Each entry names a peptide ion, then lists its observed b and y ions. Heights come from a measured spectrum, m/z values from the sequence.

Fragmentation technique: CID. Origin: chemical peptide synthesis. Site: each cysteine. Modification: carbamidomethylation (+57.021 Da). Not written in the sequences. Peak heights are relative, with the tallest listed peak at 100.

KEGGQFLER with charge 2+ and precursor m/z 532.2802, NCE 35
175.1190 11 y1
258.1448 4 b2
304.1616 9 y2
372.1878 1 b4
417.2456 9 y3
500.2463 3 b5
564.3140 13 y4
647.3148 4 b6
692.3726 3 y5
749.3940 7 y6
760.3988 6 b7
806.4155 94 y7
889.4414 15 b8
935.4581 100 y8

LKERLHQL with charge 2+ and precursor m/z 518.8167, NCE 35
242.1863 25 b2
260.1605 13 y2
333.7059 1 y5++
371.2289 8 b3
389.2401 11 b6++
397.2194 22 y3
398.2272 7 y6++
453.2694 100 b7++
462.2747 68 y7++
510.3035 97 y4
527.3300 5 b4
640.4141 11 b5
666.4045 10 y5
777.4730 41 b6
795.4471 30 y6
905.5316 2 b7

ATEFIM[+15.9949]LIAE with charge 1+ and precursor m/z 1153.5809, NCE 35
445.2657 2 y4
562.2871 2 b5
592.3011 4 y5
705.3851 11 y6
709.3225 5 b6
822.4066 30 b7
852.4536 5 y7
935.4907 100 b8
1006.5278 64 b9
1082.5438 1 y9

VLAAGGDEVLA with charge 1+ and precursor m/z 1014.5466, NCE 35
412.2554 8 b5
584.3038 5 b7
660.3199 4 y7
713.3464 26 b8
731.3570 6 y8
802.3941 6 y9
812.4149 100 b9
925.4989 90 b10

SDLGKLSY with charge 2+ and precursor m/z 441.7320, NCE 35
182.0812 33 y1
203.0663 45 b2
251.1370 1 b5++
269.1132 15 y2
284.1605 1 y5++
316.1503 27 b3
340.7025 32 y6++
351.1951 3 b7++
373.1718 3 b4
382.1973 6 y3
398.2160 4 y7++
501.2667 7 b5
510.2922 7 y4
567.3137 94 y5
614.3508 11 b6
680.3978 100 y6
701.3828 38 b7
795.4247 2 y7

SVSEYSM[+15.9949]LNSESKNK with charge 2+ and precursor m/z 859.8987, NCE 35
261.1557 6 y2
476.2827 25 y4
605.3253 6 y5
658.8112 31 y11++
692.3574 31 y6
723.3325 19 y12++
766.8485 100 y13++
806.4003 50 y7
919.4843 31 y8
1066.5198 19 y9
1153.5518 62 y10
1316.6151 25 y11
1532.6897 6 y13